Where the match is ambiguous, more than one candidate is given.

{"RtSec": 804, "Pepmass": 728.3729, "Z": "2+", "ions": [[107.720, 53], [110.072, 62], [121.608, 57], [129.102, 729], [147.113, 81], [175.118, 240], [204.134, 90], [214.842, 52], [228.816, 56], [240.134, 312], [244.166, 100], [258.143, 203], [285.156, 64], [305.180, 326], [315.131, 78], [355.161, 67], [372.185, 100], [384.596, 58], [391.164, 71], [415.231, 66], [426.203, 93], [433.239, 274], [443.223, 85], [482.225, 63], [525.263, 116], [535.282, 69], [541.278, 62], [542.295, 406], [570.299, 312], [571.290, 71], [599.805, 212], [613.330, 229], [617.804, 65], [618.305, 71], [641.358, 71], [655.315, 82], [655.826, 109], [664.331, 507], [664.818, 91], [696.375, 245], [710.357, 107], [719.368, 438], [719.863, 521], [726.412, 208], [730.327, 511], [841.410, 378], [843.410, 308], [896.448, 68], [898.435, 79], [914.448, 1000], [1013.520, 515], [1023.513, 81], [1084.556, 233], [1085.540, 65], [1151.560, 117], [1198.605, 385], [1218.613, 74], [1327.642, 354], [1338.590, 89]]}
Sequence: KENAVAIC[+57.0215]HGATGK
Confidence in the match: firm, 99%
Could also be: none
Error: +0.9 ppm | Matched intensity: 81% | Cleavages seen: 12 of 13 | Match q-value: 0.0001 | Precursor neutral mass: 1454.731 Da | Order not shown by the fragments: G10-A11
Identified fragments: 110.072 is imm. H | 129.102 is y1-18 | 147.113 is y1 | 204.134 is y2 | 240.134 is b2-18 | 258.143 is b2 | 285.156 is internal NAV | 305.180 is y3 | 315.131 is internal ENA | 355.161 is b3-17 | 372.185 is b3 | 415.231 is y5-18 | 426.203 is b4-17 | 433.239 is y5 | 443.223 is b4 | 525.263 is b5-17 | 542.295 is b5 | 570.299 is y6 | 599.805 is y12^2+ | 613.330 is b6 | 617.804 is b12-18^2+ | 618.305 is b12-17^2+ | 655.315 is b13^2+ | 664.331 is y13^2+ | 719.368 is precursor-18^2+ | 719.863 is precursor-17^2+ | 726.412 is b7 | 730.327 is y7 | 843.410 is y8 | 896.448 is y9-18 | 914.448 is y9 | 1013.520 is y10 | 1023.513 is b9 | 1084.556 is y11 | 1151.560 is b11 | 1198.605 is y12 | 1327.642 is y13

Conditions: The protein sample was treated with trypsin for digestion.